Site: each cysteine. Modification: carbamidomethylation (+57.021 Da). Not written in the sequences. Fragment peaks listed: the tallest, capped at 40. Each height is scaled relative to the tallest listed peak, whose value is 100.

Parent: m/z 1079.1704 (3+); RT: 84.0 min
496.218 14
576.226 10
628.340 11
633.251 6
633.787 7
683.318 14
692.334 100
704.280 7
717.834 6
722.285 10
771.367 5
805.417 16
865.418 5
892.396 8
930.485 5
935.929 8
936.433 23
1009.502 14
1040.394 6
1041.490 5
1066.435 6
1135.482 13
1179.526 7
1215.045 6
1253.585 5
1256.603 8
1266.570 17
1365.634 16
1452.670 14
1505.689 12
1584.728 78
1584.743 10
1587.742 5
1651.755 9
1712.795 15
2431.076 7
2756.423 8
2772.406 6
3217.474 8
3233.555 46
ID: AMM[+15.9949]EGSVSSGSLLVSAQPYAEDGFLPVSM[+15.9949]SR 0.45 or AM[+15.9949]MEGSVSSGSLLVSAQPYAEDGFLPVSM[+15.9949]SR 0.45
The peaks do not settle the modification site.
Measured neutral mass: 3234.489 Da
Explained peaks, assuming the first: 692.334 = y6, 1266.570 = b13, 805.417 = y7, 1365.634 = b14, 1712.795 = y15, 1009.502 = y9, 496.218 = y4, 1452.670 = b15, 1135.482 = b12-H2O, 1505.689 = b16-H2O, 628.340 = y6-CH4SO, 1584.743 = y14, 576.226 = int PYAED, 722.285 = b7, 1651.755 = b17, 935.929 = y17++, 2431.076 = b24, 704.280 = b7-H2O, 633.251 = int PYAEDG, 1040.394 = b11, 1253.585 = y11

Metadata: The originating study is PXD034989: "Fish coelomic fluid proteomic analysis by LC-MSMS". Protease used: trypsin. Acquisition instrument: timsTOF Pro.